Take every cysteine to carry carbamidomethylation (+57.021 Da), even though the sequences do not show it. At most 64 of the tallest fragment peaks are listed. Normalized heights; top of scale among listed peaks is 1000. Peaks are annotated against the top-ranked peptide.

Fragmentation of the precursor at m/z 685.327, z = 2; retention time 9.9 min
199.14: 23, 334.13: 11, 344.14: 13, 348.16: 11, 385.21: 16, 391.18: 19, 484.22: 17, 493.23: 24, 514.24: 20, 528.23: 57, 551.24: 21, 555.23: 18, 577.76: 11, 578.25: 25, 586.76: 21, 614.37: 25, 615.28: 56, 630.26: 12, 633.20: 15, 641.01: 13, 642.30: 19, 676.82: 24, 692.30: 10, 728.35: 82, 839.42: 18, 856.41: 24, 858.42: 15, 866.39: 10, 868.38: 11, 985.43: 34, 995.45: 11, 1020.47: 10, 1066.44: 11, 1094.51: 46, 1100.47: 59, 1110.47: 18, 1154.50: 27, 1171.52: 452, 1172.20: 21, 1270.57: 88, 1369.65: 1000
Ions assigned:
- 391.18: y3
- 528.23: y4
- 615.28: y5
- 728.35: y6
- 856.41: y7
- 985.43: y8
- 493.23: y8^2
- 1100.47: y9
- 1171.52: y10
- 1270.57: y11
- 385.21: b4
- 514.24: b5
- 642.30: b6
- 1094.51: b10
- 484.22: y8-H2O^2
- 1154.50: y10-NH3
- 676.82: prec-NH3^2
- 1369.65: prec
Best candidate: VVADEQLSHDEK
How sure: high, 99%
Share of listed intensity explained: 85%; Bond coverage: 10 of 11; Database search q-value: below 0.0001; Protein: Dilute domain-containing protein (PDIGIT_LOCUS8148, A0A9W4UF61); Position in protein: 112-123; Protein's organism: Periconia digitata; Order not shown by the fragments: E11-K12

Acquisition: The origin of the sample is Periconia digitata. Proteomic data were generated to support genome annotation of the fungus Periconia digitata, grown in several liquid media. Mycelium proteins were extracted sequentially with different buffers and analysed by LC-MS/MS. Sample conditions: strain: Y3 (CNCM I-4278); material: mycelium. Digestion was done with trypsin. Acquired on timsTOF Pro.